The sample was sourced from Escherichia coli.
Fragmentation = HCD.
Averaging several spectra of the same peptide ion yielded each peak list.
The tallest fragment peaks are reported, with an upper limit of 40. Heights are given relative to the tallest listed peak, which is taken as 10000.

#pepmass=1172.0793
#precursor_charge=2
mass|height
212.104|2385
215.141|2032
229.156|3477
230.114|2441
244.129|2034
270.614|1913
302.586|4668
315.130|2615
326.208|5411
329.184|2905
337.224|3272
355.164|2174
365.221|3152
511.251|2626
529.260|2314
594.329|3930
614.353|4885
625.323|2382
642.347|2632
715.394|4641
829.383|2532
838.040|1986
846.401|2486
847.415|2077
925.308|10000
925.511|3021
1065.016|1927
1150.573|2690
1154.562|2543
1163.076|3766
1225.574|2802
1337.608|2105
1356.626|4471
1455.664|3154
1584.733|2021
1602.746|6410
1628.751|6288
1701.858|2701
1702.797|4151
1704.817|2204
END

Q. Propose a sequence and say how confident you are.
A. TLNAEIVFVMSQGTDTPEQLK with a sodium ion in place of a proton (+21.982 Da) (unlocalised)
Match confidence: near certain

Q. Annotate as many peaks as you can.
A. 1602.746 y14 | 1628.751 b15 | 614.353 y5 | 715.394 y6 | 1356.626 y12 | 1163.076 p-H2O^2 | 1455.664 y13 | 329.184 b3 | 1225.574 y11 | 1701.858 y15 | 642.347 b6 | 511.251 b5-H2O | 315.130 internal NAE | 625.323 b6-NH3 | 529.260 b5 | 355.164 internal PEQ | 215.141 b2 | 1584.733 y14-H2O | 1065.016 y19^2